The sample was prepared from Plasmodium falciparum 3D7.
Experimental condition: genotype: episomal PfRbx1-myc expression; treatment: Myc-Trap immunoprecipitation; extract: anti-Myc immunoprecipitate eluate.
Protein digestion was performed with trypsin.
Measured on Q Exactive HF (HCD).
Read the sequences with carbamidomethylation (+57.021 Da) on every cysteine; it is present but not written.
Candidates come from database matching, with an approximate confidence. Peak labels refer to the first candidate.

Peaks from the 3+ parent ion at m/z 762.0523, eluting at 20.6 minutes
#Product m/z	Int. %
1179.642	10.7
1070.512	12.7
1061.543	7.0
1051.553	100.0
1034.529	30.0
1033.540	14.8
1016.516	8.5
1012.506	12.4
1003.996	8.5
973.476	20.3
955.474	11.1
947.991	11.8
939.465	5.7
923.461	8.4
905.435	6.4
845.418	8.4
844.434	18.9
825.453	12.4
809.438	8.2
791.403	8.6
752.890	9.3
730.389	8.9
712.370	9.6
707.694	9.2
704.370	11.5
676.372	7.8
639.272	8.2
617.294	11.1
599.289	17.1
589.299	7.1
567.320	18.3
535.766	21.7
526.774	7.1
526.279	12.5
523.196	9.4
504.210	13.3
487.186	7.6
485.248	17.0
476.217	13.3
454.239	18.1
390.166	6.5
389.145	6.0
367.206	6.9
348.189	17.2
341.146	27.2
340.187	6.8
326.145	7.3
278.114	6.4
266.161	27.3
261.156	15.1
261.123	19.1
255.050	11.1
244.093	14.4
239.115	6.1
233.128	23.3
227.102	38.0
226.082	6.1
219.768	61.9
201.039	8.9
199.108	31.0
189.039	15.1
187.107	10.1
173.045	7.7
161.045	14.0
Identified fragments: internal-PE-CO = 199.108; internal-EN-H2O = 226.082; internal-PE = 227.102; a2 = 233.128; internal-TH = 239.115; internal-EN = 244.093; b2 = 261.123; y2 = 261.156; internal-HK = 266.161; internal-NY = 278.114; internal-STH = 326.145; internal-PEL = 340.187; internal-PEN = 341.146; y3 = 348.189; internal-THK = 367.206; b3 = 390.166; internal-STHK = 454.239; y4 = 485.248; b4-NH3 = 487.186; b4 = 504.210; y9++ = 526.279; y5 = 599.289; b10++ = 617.294; internal-PELLNH = 704.370; y18+++ = 707.694; y6 = 712.370; y13++ = 752.890; y14++ = 809.438; y7 = 825.453; y16-NH3++ = 939.465; y16++ = 947.991; b17-NH3++ = 1003.996; b17++ = 1012.506; y9-H2O = 1033.540; y9-NH3 = 1034.529; y9 = 1051.553; y10 = 1179.642
Peptide: YPENYLSTHKPELLNHSNK [almost certain, 99%]
Mods: none; Elemental formula: C102H154N28O32; Theoretical neutral mass: 2283.1284 Da; Error: +2.9 ppm; Intensity explained: 64%; Precursor neutral mass: 2283.135 Da